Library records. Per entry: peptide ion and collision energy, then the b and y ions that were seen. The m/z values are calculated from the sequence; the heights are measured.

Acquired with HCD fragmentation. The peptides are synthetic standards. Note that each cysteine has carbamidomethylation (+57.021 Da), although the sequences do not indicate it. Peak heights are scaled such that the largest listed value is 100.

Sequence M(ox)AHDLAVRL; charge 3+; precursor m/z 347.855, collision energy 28
132.102 18 y1
194.139 3 y3++
236.086 3 b4++
288.203 24 y2
387.271 79 y3
447.761 4 y8++
458.309 100 y4
471.166 13 b4
571.393 12 y5
584.250 3 b5
686.420 9 y6

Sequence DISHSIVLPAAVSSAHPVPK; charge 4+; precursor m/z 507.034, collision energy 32
147.113 41 y1
229.118 7 b2
244.166 54 y2
387.552 54 y12+++
411.727 19 y8++
440.287 25 y4
461.261 10 y9++
496.780 17 y10++
532.298 11 y11++
540.241 26 b5
580.825 42 y12++
637.367 6 y13++
653.325 35 b6
735.415 12 y7
752.394 100 b7
822.447 35 y8
865.478 14 b8
921.515 10 y9
992.552 14 y10

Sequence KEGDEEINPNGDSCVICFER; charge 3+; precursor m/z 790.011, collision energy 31
175.119 22 y1
226.119 2 y3++
258.145 2 b2
304.162 13 y2
306.134 3 y4++
344.643 2 b6++
362.676 5 y5++
430.193 9 b4
451.230 26 y3
492.225 4 y7++
506.733 4 b9++
559.236 7 b5
592.265 6 b11++
593.255 2 y9++
611.261 93 y4
649.778 3 b12++
688.278 33 b6
693.294 5 b13++
724.345 100 y5
727.314 45 y12++
784.335 13 y13++
801.362 46 b7
823.413 51 y6
879.386 2 b16++
915.405 89 b8
983.444 32 y7
1070.476 32 y8
1126.501 4 b10
1185.503 11 y9
1242.524 29 y10
1356.567 6 y11
1453.620 7 y12

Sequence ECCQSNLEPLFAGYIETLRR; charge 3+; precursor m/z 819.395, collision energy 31
175.119 6 y1
273.180 1 y4++
290.081 12 b2
331.220 1 y2
337.701 1 y5++
394.243 2 y6++
450.111 6 b3
475.775 1 y7++
504.285 6 y8++
539.804 11 y9++
545.352 3 y4
578.170 1 b4
613.338 8 y10++
665.202 2 b5
669.880 3 y11++
718.406 94 y12++
782.928 51 y13++
839.470 43 y14++
892.329 2 b7
896.491 48 y15++
940.007 100 y16++
1004.037 29 y17++
1084.052 36 y18++
1435.806 1 y12

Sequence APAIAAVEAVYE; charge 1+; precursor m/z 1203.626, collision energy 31
148.060 1 y1
169.097 27 b2
240.134 29 b3
311.124 8 y2
353.218 71 b4
410.192 1 y3
424.255 100 b5
495.293 76 b6
594.361 45 b7
723.404 56 b8
794.441 43 b9
893.509 9 b10
1056.572 1 b11

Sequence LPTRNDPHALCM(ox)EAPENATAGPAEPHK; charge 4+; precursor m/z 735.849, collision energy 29
147.113 5 y1
284.172 4 y2
339.682 19 y6++
368.193 18 y7++
381.224 36 y3
403.711 11 y8++
425.880 1 b11+++
454.235 9 y9++
466.241 4 b8++
489.754 2 y10++
501.759 7 b9++
510.267 3 y4
517.906 9 b13+++
541.585 5 b14+++
546.775 1 y11++
558.301 4 b10++
573.936 2 b15+++
581.304 4 y5
616.950 1 b16+++
638.317 7 b11++
654.965 2 b17+++
659.823 11 y13++
678.357 38 y6
678.644 29 b18+++
695.341 3 y14++
697.363 100 b6
711.834 9 b12++
712.326 14 b19+++
735.378 82 y7
736.005 6 b20+++
748.677 2 y21+++
755.013 1 b21+++
776.356 24 b13++
806.416 48 y8
811.874 93 b14++
860.401 2 b15++
907.463 30 y9
924.922 24 b16++
931.474 4 b8
978.500 6 y10
981.943 15 b17++
1002.512 3 b9
1017.462 14 b18++
1067.986 3 b19++
1092.543 4 y11
1103.504 3 b20++
1115.596 3 b10
1132.015 3 b21++
1318.639 4 y13
1622.741 2 b14

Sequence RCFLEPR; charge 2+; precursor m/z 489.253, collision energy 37
175.119 27 y1
272.172 100 y2
289.149 1 b4++
317.139 3 b2
401.214 1 y3
464.207 7 b3
514.298 3 y4
577.292 12 b4
706.334 48 b5
803.387 2 b6
821.397 12 y6

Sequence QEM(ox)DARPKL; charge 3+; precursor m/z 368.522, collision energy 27
132.102 15 y1
257.179 3 y4++
258.108 2 b2
260.197 2 y2
292.698 100 y5++
350.211 27 y6++
357.250 9 y3
423.729 20 y7++
486.732 18 b8++
488.250 4 y8++
513.351 4 y4
520.171 2 b4
584.388 5 y5
699.415 7 y6